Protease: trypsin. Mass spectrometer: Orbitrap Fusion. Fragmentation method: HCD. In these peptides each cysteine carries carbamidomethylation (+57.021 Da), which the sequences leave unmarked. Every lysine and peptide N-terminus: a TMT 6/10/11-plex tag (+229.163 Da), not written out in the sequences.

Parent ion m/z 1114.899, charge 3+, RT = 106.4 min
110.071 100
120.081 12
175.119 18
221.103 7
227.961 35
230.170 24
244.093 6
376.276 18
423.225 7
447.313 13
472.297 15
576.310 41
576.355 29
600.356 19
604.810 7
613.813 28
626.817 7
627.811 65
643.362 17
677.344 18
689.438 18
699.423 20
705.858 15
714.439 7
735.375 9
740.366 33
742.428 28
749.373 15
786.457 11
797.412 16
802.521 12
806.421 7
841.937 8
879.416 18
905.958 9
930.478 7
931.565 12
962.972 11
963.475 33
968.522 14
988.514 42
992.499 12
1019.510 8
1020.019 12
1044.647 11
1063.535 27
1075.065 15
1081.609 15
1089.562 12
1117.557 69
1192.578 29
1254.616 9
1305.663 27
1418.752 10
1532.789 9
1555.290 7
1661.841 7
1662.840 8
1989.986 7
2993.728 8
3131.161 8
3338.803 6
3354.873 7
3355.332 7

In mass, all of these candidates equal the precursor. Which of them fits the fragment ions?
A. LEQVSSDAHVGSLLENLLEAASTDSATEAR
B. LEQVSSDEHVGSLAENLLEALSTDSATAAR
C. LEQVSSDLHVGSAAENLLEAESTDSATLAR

LEQVSSDEHVGSLAENLLEALSTDSATAAR, choice B.

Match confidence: 99%
Assignments:
175.12  y1
576.31  y6
879.42  y9
992.50  y10
1063.54  y11
1192.58  y12
1305.66  y13
1418.75  y14
1532.79  y15
1661.84  y16
472.30  b2
600.36  b3
699.42  b4
786.46  b5
988.51  b7
1117.56  b8
1254.62  b9
627.81  b9^2
677.34  b10^2
705.86  b11^2
749.37  b12^2
905.96  b15^2
962.97  b16^2
1019.51  b17^2
740.37  b12-H2O^2
1089.56  a8
244.09  int(EN)
110.07  imm. H
230.17  tag ion
1020.02  b17^2 13C
1662.84  y16 13C